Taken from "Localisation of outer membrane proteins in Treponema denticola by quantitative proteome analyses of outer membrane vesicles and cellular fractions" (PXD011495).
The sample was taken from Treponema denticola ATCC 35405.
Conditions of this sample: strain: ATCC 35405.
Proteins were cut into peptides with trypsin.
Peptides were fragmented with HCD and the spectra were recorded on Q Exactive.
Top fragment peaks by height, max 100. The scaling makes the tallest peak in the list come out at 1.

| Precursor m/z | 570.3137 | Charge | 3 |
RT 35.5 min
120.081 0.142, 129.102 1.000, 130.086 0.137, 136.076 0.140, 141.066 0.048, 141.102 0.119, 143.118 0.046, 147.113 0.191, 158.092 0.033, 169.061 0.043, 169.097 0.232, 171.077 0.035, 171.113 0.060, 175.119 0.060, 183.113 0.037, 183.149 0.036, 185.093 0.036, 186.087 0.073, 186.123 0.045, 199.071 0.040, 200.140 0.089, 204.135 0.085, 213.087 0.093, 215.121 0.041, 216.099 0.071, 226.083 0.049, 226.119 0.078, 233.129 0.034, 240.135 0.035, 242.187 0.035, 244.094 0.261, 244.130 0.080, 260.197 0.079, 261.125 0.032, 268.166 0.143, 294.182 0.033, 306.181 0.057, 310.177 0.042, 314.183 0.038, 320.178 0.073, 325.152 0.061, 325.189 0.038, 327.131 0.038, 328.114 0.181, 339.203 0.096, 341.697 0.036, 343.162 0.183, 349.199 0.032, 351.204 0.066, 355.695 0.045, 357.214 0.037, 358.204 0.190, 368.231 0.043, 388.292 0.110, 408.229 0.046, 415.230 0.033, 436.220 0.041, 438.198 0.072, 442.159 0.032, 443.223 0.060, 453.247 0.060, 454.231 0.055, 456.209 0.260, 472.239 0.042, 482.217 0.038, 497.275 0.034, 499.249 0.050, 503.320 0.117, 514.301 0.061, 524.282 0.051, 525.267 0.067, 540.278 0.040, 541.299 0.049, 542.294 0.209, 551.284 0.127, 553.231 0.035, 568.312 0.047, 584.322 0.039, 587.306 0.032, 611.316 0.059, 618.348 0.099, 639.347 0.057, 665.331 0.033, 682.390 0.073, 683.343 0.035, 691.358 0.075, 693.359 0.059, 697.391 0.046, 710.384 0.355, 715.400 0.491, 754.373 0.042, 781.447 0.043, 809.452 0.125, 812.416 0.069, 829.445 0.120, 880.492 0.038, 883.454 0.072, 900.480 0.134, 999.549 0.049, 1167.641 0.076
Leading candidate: AKNEVPAVANPDDKLK - almost certain
PTMs: none
Theoretical neutral mass: 1707.9155 Da
Mass error: +2.2 ppm
Explained intensity: 63%
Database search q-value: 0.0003
From protein: Protein RecA (recA, P62221)
Position in protein: 4-19
Protein's organism: Treponema denticola
Measured neutral mass: 1707.919 Da
Residues the ladder does not order: A1-K2
Explained peaks: 147.113 -> y1+ | 260.197 -> y2+ | 388.292 -> y3+ | 503.320 -> y4+ | 618.348 -> y5+ | 715.400 -> y6+ | 358.204 -> y6++ | 829.445 -> y7+ | 900.480 -> y8+ | 999.549 -> y9+ | 1167.641 -> y11+ | 584.322 -> y11++ | 200.140 -> b2+ | 314.183 -> b3+ | 443.223 -> b4+ | 542.294 -> b5+ | 639.347 -> b6+ | 320.178 -> b6++ | 710.384 -> b7+ | 355.695 -> b7++ | 809.452 -> b8+ | 880.492 -> b9+ | 129.102 -> y1-H2O+ | 130.086 -> y1-NH3+ | 242.187 -> y2-H2O+ | 697.391 -> y6-H2O+ | 349.199 -> y6-H2O++ | 812.416 -> y7-NH3+ | 883.454 -> y8-NH3+ | 183.113 -> b2-NH3+ | 524.282 -> b5-H2O+ | 525.267 -> b5-NH3+ | 693.359 -> b7-NH3+ | 415.230 -> a4+ | 514.301 -> a5+ | 682.390 -> a7+ | 268.166 -> internal VPA | 325.152 -> internal NEV-H2O | 327.131 -> internal NPD | 328.114 -> internal PDD | 339.203 -> internal PAVA | 343.162 -> internal NEV | 357.214 -> internal DKL | 442.159 -> internal NPDD | 453.247 -> internal PAVAN | 456.209 -> internal PDDK | 472.239 -> internal DDKL